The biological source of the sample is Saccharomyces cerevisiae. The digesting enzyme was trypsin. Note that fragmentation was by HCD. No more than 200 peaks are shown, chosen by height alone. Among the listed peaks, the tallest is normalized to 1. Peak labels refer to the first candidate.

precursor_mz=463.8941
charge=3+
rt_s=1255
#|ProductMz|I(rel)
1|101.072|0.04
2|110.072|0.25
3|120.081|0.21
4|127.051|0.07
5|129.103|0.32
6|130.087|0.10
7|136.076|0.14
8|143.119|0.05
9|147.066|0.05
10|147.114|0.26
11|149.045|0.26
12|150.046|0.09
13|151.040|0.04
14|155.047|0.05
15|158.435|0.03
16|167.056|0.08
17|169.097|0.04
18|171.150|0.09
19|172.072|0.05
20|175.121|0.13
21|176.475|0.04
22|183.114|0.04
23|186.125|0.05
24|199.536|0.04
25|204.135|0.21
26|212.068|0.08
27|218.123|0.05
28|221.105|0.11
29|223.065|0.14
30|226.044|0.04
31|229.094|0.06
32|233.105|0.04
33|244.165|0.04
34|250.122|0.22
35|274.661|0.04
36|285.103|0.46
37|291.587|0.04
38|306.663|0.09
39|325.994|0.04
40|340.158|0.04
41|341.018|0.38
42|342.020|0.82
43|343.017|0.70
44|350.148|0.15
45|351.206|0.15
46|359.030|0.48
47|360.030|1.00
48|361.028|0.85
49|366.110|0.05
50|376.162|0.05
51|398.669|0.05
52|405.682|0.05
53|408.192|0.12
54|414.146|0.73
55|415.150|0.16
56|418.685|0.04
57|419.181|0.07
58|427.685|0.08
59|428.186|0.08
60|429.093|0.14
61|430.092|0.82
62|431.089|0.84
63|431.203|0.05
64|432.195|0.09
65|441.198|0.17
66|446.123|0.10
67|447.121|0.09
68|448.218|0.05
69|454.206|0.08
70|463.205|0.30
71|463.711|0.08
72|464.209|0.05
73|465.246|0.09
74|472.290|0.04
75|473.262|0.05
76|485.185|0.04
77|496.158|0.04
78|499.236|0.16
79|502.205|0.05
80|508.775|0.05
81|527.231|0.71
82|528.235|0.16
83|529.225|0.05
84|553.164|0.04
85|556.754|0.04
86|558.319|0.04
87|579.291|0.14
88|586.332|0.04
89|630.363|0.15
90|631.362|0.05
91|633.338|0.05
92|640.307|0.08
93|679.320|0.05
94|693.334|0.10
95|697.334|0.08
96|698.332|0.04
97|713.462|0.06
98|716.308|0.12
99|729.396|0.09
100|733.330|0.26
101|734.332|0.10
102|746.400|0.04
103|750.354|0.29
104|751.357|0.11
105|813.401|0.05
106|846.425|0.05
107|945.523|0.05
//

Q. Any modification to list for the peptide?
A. Yes, list oxidation on M1.

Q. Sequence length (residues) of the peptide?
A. Length: 12 residues.

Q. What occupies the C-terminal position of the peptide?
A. Lysine (K)

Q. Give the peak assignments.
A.
110.072  imm. H
120.081  imm. F
129.103  y1-H2O
130.087  y1-NH3
147.114  y1
186.125  y2-H2O
204.135  y2
221.105  b2-CH4SO
285.103  b2
350.148  b3-CH4SO
351.206  y3
376.162  int. NNF
414.146  b3
415.150  b3 isotope
448.218  y4-NH3
454.206  b8-H2O^2+
499.236  a4
527.231  b4
528.235  b4 isotope
579.291  y5
633.338  b6-CH4SO
640.307  b5
679.320  b6-H2O
693.334  y6
697.334  b6
698.332  b6 isotope
733.330  y7-NH3
734.332  y7-NH3 isotope
750.354  y7
751.357  y7 isotope

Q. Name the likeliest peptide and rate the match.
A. M[+15.9949]HELIGNNNFGK
Estimated confidence: almost certain, 99%

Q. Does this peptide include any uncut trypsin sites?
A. It has none.